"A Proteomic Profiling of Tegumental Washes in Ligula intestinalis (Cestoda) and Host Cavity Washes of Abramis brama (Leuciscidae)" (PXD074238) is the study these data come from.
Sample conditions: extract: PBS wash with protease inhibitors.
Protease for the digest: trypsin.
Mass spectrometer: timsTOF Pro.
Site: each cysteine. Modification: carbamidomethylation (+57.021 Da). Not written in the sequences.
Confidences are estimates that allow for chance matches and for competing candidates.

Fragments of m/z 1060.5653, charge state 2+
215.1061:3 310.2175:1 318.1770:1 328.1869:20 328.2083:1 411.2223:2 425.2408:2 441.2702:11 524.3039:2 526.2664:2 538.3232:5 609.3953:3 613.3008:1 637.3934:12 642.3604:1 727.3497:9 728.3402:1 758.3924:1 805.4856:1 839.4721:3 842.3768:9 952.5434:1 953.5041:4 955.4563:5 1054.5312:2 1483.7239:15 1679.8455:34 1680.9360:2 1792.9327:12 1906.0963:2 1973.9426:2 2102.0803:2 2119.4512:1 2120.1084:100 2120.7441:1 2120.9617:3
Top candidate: DVILPVPAFNVIN[Deamidated]GGSHAGNK
Confidence: near certain
Mods: deamidation on N13; Mass error: +4.6 ppm; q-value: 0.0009; Neutral mass: 2119.116 Da; Order taken from the database: D1-V2, P7-A8, H17-A18, G19-K21
Peak identities:
parent 2120.1084
y(17) 1679.8455
b(3) 328.1869
y(15) 1483.7239
b(6) 637.3934
y(18) 1792.9327
b(4) 441.2702
y(9) 842.3768
y(8) 727.3497
b(5) 538.3232
y(10) 955.4563
y(19) 2+ 953.5041
b(2) 215.1061
a(6) 609.3953
y(11) 1054.5312
y(5) 526.2664
y(3) 318.1770
b(8) 805.4856
y(6) 613.3008
internal PAFNVI 642.3604
b(9) 952.5434